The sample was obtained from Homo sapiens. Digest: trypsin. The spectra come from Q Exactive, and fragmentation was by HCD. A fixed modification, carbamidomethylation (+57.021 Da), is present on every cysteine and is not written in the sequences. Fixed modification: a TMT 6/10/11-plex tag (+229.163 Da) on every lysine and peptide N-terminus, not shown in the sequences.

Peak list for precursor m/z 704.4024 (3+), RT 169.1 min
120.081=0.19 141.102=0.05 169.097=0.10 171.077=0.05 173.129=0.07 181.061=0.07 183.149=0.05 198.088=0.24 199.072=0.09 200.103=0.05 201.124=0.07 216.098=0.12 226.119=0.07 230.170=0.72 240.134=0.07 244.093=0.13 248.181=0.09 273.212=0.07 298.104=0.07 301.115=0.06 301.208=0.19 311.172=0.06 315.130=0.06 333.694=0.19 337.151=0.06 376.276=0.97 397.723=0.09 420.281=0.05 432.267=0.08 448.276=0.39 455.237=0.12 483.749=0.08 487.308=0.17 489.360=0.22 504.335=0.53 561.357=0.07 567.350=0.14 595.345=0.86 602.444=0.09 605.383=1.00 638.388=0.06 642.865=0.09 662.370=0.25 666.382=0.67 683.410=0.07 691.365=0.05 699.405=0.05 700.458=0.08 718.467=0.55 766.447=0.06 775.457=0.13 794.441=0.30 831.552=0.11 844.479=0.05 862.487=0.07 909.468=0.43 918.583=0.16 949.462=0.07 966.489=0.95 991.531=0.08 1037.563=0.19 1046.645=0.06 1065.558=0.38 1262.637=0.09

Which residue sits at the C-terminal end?
Lysine, symbol K.

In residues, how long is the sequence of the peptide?
It has 15 residues.

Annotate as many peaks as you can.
[(605.38, "y3"), (376.28, "y1"), (966.49, "b7"), (595.35, "b3"), (230.17, "whole tag"), (666.38, "b4"), (718.47, "y4"), (504.34, "y2"), (909.47, "b6"), (448.28, "b2"), (1065.56, "b8"), (794.44, "b5"), (198.09, "int(QS-18)"), (1037.56, "a8"), (301.21, "b1"), (120.08, "immonium F"), (487.31, "y2-17"), (918.58, "y6"), (567.35, "a3"), (244.09, "int(QD)"), (216.10, "int(QS)"), (831.55, "y5"), (1262.64, "b10-18"), (700.46, "y4-18"), (273.21, "a1"), (173.13, "int(SL-28)"), (949.46, "b7-17"), (201.12, "int(SL)"), (1046.65, "y7"), (766.45, "a5"), (315.13, "int(AQD)"), (638.39, "a4"), (301.12, "int(QDG)"), (200.10, "int(AQ)"), (420.28, "a2")]

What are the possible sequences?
{"AFFAQDGVQSLLTQK": 0.99}